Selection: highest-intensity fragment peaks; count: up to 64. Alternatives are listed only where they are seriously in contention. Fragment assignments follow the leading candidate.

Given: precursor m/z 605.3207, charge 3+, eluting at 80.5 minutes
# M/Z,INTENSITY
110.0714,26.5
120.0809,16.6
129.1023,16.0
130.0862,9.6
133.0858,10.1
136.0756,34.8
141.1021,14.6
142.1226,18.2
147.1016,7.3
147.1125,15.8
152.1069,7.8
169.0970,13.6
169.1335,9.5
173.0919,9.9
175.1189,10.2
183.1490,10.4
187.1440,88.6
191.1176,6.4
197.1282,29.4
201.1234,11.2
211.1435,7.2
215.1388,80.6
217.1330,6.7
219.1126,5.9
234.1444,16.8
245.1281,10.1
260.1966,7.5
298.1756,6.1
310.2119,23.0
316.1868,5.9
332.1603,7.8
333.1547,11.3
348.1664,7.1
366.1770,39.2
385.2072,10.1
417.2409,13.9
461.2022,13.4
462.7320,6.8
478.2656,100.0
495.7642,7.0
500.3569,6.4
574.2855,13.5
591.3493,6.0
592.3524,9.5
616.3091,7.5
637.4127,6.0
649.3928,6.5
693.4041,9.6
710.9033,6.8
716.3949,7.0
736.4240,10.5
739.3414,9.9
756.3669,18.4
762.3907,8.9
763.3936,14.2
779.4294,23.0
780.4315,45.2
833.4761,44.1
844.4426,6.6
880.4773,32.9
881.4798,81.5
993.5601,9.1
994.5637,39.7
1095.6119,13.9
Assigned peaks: 147.1125 -> y1; 260.1966 -> y2; 187.1440 -> y3++; 649.3928 -> y5; 736.4240 -> y6; 833.4761 -> y7; 417.2409 -> y7++; 366.1770 -> b3; 739.3414 -> b6; 129.1023 -> y1-H2O; 130.0862 -> y1-NH3; 348.1664 -> b3-H2O; 574.2855 -> b9-H2O++; 201.1234 -> a2; 332.1603 -> int PSF; 461.2022 -> int PSFE; 616.3091 -> int PFEK[GG]; 110.0714 -> imm(H); 120.0809 -> imm(F)
Ranking:
1. DLHPFEK[GG]PSFEIIK 99%
Formula: C85H128N20O24; Calculated mass: 1812.9410 Da; Mass error: -0.4 ppm; Matched intensity: 31%; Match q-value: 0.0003; From protein: Chalcone synthase (A0A0F7SRJ5); Protein positions: 214-227; Species: Phaffia rhodozyma; Order taken from the database: D1-H3, P4-E6, F10-E11
Another precursor seems to contribute: LTITSTIPFSK [z=2] - 215.1388 -> b2; 234.1444 -> y2; 478.2656 -> y4; 591.3493 -> y5; 779.4294 -> y7; 880.4773 -> y8; 993.5601 -> y9

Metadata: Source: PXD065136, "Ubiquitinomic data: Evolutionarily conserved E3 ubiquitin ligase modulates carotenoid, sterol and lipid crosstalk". Taxonomy: Phaffia rhodozyma. The sample: strain: CBS 6938; material: cells; time: 12 h culture; extract: K-ε-GG ubiquitin remnant peptide enrichment. Enzyme used for proteolysis: trypsin. Which instrument and fragmentation? Q Exactive HF-X and HCD.